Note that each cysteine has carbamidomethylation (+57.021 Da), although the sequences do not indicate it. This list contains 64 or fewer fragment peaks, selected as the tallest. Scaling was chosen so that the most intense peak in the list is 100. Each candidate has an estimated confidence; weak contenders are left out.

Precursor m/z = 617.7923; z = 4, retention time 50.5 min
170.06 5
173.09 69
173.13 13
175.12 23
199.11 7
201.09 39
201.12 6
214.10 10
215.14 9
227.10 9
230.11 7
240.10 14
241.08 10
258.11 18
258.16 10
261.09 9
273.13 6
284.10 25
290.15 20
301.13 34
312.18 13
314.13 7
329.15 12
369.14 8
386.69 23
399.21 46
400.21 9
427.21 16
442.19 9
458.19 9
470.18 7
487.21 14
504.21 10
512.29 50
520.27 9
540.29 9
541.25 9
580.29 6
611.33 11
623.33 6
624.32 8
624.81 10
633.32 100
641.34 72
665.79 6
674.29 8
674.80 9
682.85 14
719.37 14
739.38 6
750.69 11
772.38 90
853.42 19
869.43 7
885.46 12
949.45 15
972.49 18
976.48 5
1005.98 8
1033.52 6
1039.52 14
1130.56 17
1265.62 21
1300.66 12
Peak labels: 175.12 y1 | 312.18 y2 | 399.21 y3 | 512.29 y4 | 641.34 y5 | 772.38 y6 | 386.69 y6++ | 885.46 y7 | 972.49 y8 | 1130.56 y10 | 1300.66 y12 | 719.37 y13++ | 869.43 y15++ | 949.45 y16++ | 1005.98 y17++ | 201.09 b2 | 329.15 b3 | 458.19 b4 | 623.33 y5-H2O | 624.32 y5-NH3 | 173.09 a2 | 173.13 internal-SI-CO | 201.12 internal-SI | 230.11 internal-EQ-CO | 240.10 internal-EQ-H2O | 258.11 internal-EQ | 261.09 internal-ME | 273.13 internal-NW-CO | 301.13 internal-NW | 400.21 y3 isotope
Best candidate: AEQELCNWHGIGTSIMEISHR
Confidence in the match: secure
Backbone bonds with an ion: 16 of 20; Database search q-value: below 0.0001; Protein's organism: Photorhabdus laumondii; Observed mass: 2467.140 Da; Order not fixed by the main ion series: A1-E2, N7-W8, G10-I11, G12-T13

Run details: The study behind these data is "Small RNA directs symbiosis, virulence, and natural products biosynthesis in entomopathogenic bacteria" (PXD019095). The sample under study is from Photorhabdus laumondii. Cleaved with trypsin. The instrument in this experiment was Q Exactive.